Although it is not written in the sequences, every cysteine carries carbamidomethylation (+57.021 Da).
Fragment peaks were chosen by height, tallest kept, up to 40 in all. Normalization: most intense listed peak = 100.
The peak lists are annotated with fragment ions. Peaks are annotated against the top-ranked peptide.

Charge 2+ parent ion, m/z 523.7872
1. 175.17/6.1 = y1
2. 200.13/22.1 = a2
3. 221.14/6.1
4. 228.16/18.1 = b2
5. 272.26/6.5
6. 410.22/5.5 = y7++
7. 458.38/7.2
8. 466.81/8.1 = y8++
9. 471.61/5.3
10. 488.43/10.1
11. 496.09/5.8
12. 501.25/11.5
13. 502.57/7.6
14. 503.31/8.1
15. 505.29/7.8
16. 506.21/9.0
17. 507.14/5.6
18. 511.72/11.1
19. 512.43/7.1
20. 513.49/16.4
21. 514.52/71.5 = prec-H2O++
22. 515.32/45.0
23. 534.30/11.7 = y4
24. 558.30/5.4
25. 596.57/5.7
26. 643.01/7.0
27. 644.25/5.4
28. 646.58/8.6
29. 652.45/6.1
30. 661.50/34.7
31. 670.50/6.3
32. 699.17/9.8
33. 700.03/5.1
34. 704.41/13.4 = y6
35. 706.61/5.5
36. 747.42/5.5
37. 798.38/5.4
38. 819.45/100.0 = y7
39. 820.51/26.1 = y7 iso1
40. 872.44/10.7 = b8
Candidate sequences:
  NIDGIM(ox)LVR - secure, 99%
PTMs: oxidation on M6 | Molecular formula: C44H79N13O14S | Error: +0.8 ppm | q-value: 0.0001

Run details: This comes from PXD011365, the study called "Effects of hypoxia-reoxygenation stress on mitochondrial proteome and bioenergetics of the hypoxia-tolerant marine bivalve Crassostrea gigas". Sample: Magallana gigas. Sample conditions: material: gill mitochondria; extract: phosphoprotein-enriched mitochondrial proteins. The digest was prepared with trypsin. Fragment tolerance: 0.5 m/z.